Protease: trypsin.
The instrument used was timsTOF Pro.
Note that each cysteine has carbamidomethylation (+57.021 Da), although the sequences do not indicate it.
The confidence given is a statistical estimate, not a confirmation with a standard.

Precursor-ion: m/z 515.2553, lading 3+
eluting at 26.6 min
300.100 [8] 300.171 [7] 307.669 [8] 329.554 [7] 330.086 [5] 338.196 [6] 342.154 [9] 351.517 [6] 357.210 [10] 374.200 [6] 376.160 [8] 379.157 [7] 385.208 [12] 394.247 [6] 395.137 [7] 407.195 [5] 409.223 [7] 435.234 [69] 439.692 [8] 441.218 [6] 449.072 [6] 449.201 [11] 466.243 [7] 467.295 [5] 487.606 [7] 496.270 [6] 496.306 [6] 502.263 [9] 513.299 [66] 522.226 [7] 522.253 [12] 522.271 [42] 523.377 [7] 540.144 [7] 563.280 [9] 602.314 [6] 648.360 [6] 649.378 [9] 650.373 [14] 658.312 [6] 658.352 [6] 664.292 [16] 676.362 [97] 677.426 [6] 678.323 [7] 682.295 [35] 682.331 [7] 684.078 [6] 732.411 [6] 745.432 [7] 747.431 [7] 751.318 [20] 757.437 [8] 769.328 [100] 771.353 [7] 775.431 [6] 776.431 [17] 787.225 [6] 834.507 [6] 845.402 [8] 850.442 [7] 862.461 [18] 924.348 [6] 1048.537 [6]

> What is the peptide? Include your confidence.
KVGLDYVSCSPYR [almost certain, 99%]

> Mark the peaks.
{"y6-18(2+)": 376.160, "int VGLD": 385.208, "y3": 435.234, "int GLDY": 449.201, "b5-17": 496.270, "b5": 513.299, "y4": 522.271, "b6-18": 658.352, "y5-18": 664.292, "b6": 676.362, "y5": 682.295, "y6-18": 751.318, "y6": 769.328, "b7": 775.431, "b8": 862.461}

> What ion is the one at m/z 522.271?
m/z 522.271 corresponds to y4, i.e. the last 4 residues (SPYR), charge 1+.

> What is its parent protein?
Pyruvate, phosphate dikinase (CCNA_01538, A0A0H3C7L8), residues 866 to 878.